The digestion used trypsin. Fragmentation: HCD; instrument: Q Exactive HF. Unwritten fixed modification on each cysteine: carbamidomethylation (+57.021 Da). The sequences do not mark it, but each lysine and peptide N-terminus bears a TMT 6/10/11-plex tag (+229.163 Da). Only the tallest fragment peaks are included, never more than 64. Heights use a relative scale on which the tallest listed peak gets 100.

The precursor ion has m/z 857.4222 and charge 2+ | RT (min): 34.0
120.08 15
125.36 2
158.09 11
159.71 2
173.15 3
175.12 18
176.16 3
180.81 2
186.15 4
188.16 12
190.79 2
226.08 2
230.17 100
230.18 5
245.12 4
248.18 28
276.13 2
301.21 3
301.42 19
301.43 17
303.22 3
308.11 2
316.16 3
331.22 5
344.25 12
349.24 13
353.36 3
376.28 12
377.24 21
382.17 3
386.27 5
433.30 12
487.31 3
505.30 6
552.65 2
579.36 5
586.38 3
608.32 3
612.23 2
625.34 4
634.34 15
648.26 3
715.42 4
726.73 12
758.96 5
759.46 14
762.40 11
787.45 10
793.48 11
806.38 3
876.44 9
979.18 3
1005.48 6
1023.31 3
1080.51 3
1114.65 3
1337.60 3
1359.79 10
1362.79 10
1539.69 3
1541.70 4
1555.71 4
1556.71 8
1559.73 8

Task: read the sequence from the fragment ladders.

The precursor's neutral mass is 1712.830 Da, given m/z 857.4222 and charge 2+.

With water plus a proton (19.018) as the starting point, the y ladder from the C-terminus reads:
y1 175.12: +156.10 = R
y? 608.32: +433.20 = a stretch of undetermined residues
y? 1080.51: +472.19 = a stretch of undetermined residues
y? 1337.60: +257.09 = a gap that may be C(+57.02) + P, or E + Q (this step gives no order)
Last y ion to MH+: 376.24 = F with the terminal +229.16

b ladder from the N-terminus, baseline proton = 1.007:
b1 377.24: +376.23 = F with the terminal +229.16
b2 505.30: +128.06 = Q
b3 634.34: +129.04 = E
b4 762.40: +128.06 = Q
b5 876.44: +114.04 = N
b6 1005.48: +129.04 = E

Joining the ladders at b 1005.48 and y 608.32: 101.04 = T

That gives FQEQNET[433.20]R; these steps do not settle the rest.

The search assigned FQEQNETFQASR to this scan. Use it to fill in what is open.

- FQAS: calculated 433.196, observed 433.20
The whole peptide comes to 1712.832 Da, against 1712.830 measured.

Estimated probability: 0.99
Fragment assignments:
- immonium F, 120.08
- y(1)-17, 158.09
- y(1), 175.12
- cleaved tag, 230.17
- y(2)-17, 245.12
- y(3)-17, 316.16
- a(1), 349.24
- b(1), 377.24
- b(2), 505.30
- y(5), 608.32
- b(3), 634.34
- b(4), 762.40
- b(5), 876.44
- b(6), 1005.48
- y(9), 1080.51
- y(11), 1337.60